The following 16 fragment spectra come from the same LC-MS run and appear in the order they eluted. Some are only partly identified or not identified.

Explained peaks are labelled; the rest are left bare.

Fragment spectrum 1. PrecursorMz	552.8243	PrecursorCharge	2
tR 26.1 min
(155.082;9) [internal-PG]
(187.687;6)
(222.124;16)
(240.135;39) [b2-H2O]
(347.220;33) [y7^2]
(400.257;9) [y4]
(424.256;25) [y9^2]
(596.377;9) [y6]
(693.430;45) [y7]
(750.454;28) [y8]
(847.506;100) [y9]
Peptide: EKPGPPVGPVK
Match probability: 0.99

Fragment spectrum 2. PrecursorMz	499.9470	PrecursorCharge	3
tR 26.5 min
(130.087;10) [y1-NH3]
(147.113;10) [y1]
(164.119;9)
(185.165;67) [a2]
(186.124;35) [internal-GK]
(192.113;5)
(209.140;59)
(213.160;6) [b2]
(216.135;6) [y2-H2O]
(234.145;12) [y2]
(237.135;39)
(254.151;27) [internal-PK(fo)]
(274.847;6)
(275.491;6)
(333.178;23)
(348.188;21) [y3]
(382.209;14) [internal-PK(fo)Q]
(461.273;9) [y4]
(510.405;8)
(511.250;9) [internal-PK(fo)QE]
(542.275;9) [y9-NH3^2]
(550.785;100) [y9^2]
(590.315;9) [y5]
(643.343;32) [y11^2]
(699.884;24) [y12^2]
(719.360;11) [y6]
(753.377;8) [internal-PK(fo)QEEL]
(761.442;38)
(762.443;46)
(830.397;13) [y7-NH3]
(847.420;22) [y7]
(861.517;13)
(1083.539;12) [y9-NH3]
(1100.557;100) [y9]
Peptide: VLGKPK(fo)QEELNSK
Match probability: 0.85
Next best: another sequence or form [0.15]

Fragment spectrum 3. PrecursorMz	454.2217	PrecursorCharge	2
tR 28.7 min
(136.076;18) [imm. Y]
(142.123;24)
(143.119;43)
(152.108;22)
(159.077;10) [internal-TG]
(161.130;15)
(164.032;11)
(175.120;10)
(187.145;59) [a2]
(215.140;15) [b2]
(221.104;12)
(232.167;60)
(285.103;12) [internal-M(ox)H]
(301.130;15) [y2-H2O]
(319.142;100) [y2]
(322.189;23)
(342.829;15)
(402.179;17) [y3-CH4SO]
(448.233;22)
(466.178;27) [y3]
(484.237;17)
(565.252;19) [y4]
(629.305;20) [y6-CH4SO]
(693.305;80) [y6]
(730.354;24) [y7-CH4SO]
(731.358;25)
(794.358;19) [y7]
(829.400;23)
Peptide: LTGAVM(ox)HY
Match probability: 0.99

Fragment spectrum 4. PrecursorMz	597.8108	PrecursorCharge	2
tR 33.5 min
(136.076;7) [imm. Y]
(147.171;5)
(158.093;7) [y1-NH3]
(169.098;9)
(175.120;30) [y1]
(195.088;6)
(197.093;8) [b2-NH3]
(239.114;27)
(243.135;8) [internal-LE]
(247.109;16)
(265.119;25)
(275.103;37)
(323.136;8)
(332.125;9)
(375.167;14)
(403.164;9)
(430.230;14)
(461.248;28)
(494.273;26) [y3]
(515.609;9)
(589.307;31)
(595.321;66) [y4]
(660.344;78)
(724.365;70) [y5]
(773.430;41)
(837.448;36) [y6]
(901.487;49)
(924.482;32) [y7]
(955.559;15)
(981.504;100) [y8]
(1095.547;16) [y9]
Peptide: VNGSLETK(fo)YR
Match probability: 0.90

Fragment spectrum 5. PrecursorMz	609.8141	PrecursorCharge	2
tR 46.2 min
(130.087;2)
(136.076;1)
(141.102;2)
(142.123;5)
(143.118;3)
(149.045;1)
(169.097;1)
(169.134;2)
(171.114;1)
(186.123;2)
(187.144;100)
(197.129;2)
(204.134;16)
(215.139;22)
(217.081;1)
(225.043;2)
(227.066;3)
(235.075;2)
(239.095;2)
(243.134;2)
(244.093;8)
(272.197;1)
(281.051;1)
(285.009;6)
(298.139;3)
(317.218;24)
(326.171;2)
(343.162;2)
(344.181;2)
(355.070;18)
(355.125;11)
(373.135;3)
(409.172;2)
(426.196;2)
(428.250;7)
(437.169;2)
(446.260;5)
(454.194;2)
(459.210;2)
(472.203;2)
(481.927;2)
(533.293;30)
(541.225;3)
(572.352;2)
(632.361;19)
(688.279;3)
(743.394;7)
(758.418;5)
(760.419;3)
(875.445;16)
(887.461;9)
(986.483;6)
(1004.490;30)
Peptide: no peptide assigned

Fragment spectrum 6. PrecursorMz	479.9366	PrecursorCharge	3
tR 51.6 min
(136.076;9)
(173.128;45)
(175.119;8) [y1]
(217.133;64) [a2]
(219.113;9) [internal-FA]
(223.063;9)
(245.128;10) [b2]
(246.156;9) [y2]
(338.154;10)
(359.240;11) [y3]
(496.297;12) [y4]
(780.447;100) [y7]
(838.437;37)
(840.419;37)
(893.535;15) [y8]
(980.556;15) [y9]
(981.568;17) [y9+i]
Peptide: PFAAASIGQVHLAR
Match probability: 0.99

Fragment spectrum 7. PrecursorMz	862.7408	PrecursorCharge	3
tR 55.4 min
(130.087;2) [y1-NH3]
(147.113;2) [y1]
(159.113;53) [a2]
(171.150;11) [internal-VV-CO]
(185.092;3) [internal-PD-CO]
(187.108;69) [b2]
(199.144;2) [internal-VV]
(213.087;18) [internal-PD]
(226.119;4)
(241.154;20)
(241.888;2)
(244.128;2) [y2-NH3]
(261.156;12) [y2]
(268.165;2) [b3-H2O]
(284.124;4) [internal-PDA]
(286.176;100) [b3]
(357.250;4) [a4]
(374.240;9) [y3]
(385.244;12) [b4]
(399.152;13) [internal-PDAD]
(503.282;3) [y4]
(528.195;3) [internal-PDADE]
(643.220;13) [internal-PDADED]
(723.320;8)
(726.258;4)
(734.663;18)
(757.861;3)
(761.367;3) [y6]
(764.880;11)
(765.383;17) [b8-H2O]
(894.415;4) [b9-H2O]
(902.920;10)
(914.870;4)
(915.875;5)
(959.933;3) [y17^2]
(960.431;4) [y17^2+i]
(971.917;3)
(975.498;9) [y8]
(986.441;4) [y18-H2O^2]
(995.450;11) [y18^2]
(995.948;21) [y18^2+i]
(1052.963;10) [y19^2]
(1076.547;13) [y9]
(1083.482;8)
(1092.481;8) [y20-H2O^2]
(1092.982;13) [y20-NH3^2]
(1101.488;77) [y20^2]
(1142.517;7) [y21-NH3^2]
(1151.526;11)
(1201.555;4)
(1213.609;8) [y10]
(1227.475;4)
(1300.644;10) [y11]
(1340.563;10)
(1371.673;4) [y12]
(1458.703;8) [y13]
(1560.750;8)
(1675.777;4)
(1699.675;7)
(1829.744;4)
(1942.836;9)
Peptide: SVVVPDADEDTSASHTLTEEELNK
Match probability: 0.99

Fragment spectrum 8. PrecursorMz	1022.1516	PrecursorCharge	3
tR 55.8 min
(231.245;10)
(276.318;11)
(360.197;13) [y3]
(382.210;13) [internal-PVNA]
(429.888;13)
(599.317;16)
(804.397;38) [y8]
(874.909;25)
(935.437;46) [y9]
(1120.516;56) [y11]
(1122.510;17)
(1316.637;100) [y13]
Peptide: IPSTVDSNYQQSSVNQPVNAMSSQAANAR
Match probability: 0.60
Next best: another sequence or form [0.40]

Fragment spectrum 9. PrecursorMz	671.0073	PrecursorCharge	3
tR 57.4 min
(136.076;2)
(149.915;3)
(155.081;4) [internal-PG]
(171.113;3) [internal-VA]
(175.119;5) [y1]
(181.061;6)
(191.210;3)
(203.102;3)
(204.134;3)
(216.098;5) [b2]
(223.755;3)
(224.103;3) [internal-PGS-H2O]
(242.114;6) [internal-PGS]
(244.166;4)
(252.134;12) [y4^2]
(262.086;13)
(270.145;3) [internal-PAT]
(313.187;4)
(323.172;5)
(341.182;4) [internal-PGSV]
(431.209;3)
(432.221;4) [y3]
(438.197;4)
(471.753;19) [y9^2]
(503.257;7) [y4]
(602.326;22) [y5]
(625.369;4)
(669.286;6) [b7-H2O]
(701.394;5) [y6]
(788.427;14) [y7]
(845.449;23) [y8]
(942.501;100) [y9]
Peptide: NTEGVGEPATIPGSVVAQER
Match probability: 0.90

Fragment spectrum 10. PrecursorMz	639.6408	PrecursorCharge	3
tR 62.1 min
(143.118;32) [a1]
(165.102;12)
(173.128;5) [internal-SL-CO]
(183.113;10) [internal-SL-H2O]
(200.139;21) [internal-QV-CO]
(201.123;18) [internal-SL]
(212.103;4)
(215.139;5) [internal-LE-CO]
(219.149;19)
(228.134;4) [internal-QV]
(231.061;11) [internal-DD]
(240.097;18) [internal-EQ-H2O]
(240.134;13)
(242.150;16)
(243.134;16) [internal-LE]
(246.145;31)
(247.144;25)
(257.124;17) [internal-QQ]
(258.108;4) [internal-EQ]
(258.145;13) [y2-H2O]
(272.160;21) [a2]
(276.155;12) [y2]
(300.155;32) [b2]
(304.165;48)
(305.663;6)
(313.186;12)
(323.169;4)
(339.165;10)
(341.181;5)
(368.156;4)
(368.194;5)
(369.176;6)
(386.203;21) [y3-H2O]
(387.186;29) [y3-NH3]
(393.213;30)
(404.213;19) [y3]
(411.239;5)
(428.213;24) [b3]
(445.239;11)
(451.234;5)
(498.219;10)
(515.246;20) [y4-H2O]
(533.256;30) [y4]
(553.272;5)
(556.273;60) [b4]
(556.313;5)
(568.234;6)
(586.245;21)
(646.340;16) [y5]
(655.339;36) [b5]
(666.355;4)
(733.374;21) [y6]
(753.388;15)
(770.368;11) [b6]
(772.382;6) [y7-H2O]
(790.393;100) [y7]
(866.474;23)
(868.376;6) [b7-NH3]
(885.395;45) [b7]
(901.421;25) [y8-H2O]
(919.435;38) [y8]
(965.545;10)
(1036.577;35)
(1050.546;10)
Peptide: (cam)-LEQQVDDLEGSLEQEK
Match probability: 0.75
Next best: another sequence or form [0.25]

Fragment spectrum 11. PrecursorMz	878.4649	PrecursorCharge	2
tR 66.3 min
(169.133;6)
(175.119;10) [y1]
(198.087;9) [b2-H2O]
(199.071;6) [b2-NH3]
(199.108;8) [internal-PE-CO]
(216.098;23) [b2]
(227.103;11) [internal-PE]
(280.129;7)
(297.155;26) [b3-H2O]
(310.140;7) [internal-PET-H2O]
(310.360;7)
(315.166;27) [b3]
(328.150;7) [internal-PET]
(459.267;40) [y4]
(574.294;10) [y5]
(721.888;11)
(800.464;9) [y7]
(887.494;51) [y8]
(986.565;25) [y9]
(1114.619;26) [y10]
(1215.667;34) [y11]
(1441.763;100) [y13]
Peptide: QSVPETQVSILDNGLR
Match probability: 0.99

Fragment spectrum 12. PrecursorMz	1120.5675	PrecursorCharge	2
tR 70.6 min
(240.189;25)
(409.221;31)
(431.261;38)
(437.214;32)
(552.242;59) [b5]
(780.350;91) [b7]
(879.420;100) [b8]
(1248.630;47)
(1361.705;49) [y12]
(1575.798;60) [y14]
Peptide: NKDGHIN(deam)VQELGDVM(ox)KQLGK
Match probability: 0.55
Next best: another sequence or form [0.45]

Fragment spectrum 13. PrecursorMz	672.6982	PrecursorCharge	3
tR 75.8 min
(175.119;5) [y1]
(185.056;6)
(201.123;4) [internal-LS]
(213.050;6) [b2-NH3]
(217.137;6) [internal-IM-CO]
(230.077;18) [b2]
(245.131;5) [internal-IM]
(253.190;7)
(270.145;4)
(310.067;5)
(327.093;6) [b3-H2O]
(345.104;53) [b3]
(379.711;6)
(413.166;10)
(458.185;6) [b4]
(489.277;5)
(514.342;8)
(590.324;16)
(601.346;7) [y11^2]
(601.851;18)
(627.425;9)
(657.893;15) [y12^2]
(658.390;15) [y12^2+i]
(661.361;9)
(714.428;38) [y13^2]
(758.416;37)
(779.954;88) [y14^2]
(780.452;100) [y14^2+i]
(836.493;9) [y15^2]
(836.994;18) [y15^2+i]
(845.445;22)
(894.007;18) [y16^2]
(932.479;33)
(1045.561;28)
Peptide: DNDIMLIKLSSP(ox)VTLNAR
Match probability: 0.90

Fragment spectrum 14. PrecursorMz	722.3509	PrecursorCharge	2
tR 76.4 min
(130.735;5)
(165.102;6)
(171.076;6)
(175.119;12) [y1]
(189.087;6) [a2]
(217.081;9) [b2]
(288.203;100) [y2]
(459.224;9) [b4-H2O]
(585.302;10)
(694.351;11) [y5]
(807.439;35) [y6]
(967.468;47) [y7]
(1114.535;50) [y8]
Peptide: ESIFC(cam)IQYN(deam)IR
Match probability: 0.98

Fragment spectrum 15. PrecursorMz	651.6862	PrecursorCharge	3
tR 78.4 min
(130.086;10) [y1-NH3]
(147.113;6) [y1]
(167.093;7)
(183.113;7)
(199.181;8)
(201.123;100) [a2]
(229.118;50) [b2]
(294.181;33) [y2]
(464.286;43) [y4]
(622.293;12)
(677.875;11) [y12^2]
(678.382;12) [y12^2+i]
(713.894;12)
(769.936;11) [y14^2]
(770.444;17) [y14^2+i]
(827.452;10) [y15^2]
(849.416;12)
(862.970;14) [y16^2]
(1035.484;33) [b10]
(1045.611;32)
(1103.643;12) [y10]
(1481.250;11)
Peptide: VEADLAGH(cam)GQEVLIGLFK
Match probability: 0.70
Next best: another sequence or form [0.30]

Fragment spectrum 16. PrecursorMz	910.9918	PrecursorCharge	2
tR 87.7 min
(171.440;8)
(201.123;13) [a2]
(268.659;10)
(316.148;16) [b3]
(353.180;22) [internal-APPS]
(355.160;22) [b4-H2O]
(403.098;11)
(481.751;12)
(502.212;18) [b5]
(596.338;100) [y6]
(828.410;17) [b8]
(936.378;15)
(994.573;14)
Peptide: (fo)-SISGEINVNVIAPPSAPK
Match probability: 0.25
Next best: SIS(fo)GEINVNVIAPPSAPK [0.15]; another sequence or form [0.60]
Too few site-determining ions to place the modification firmly.

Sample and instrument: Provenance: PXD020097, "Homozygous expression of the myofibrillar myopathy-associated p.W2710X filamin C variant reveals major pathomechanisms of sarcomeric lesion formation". Derived from Mus musculus. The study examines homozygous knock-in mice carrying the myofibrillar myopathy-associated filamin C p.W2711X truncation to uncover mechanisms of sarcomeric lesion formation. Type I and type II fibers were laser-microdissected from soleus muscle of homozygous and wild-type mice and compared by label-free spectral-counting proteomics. Sample details: material: soleus muscle fiber sarcoplasm, laser-microdissected; extract: tryptic digest. Digestion enzyme: trypsin. The spectra were recorded on Q Exactive.